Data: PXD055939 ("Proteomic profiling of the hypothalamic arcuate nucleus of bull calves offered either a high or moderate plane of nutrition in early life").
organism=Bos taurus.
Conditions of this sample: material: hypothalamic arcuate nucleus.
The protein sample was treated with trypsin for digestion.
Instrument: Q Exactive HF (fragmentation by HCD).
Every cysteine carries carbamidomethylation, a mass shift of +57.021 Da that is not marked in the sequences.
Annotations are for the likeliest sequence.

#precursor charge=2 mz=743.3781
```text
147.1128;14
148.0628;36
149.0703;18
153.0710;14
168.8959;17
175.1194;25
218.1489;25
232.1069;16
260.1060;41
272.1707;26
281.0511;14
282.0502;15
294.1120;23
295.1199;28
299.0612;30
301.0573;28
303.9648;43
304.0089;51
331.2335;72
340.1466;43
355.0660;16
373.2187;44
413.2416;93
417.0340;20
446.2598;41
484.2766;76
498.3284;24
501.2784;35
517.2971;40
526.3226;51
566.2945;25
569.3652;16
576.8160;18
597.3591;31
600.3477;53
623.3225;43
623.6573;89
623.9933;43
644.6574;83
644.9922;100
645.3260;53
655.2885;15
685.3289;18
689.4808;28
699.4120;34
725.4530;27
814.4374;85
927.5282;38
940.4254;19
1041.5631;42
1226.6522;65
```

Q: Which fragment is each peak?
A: 175.1194: y1, 232.1069: a2, 260.1060: b2, 272.1707: y2, 373.2187: y3, 501.2784: y4, 600.3477: y5, 655.2885: b6-NH3, 685.3289: y12-NH3++, 699.4120: y6, 814.4374: y7, 927.5282: y8, 1041.5631: y9, 1226.6522: y11

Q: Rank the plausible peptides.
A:
  VCGQNLDVVQTPR [0.99]

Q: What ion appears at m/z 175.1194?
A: The signal at m/z 175.1194 is annotated y1: the last residue (R), charge 1+.

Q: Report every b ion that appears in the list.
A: b2.

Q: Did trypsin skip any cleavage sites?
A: The peptide contains none.

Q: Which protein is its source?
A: Plexin B1 (PLXNB1, E1B7F6), residues 1272 to 1284.